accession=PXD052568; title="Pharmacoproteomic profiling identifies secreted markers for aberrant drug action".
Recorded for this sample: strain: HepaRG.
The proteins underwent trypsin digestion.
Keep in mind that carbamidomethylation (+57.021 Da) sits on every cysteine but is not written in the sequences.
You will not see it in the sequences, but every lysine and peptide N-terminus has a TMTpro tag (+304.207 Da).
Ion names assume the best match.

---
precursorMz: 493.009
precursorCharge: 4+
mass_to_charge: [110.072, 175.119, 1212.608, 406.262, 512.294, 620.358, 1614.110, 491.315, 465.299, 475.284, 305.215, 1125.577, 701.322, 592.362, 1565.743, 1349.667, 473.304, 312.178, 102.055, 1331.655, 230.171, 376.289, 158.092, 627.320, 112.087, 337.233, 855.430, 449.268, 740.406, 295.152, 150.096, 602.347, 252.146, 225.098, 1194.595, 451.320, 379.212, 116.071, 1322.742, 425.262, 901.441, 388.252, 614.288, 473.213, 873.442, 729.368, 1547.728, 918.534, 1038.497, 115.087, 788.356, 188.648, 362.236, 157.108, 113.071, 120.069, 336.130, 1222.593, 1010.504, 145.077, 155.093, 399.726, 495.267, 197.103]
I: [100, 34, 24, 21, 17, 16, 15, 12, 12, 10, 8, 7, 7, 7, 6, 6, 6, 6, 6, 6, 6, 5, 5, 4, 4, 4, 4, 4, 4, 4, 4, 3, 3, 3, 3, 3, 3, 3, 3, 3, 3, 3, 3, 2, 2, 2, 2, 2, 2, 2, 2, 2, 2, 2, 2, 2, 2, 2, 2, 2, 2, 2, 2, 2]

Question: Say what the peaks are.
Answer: 175.119 [y(1)] | 312.178 [y(2)] | 425.262 [y(3)] | 512.294 [y(4)] | 627.320 [y(5)] | 740.406 [y(6)] | 855.430 [y(7)] | 1125.577 [y(10)] | 1212.608 [y(11)] | 1349.667 [y(12)] | 1565.743 [y(14)] | 491.315 [b(2)] | 620.358 [b(3)] | 379.212 [b(4)++] | 729.368 [b(11)++] | 157.108 [y(1)-H2O] | 158.092 [y(1)-NH3] | 295.152 [y(2)-NH3] | 495.267 [y(4)-NH3] | 1194.595 [y(11)-H2O] | 1331.655 [y(12)-H2O] | 1547.728 [y(14)-H2O] | 473.304 [b(2)-H2O] | 602.347 [b(3)-H2O] | 376.289 [a(1)] | 592.362 [a(3)] | 197.103 [int. HS-CO] | 225.098 [int. HS] | 102.055 [Imm-E] | 110.072 [Imm-H] | 112.087 [Imm-R-NH3] | 305.215 [whole tag]

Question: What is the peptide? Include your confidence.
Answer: {"VSEHSGGRDLDSLHR": "near certain, 99%"}

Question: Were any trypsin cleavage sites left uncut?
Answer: 1; cleavage was missed after R8.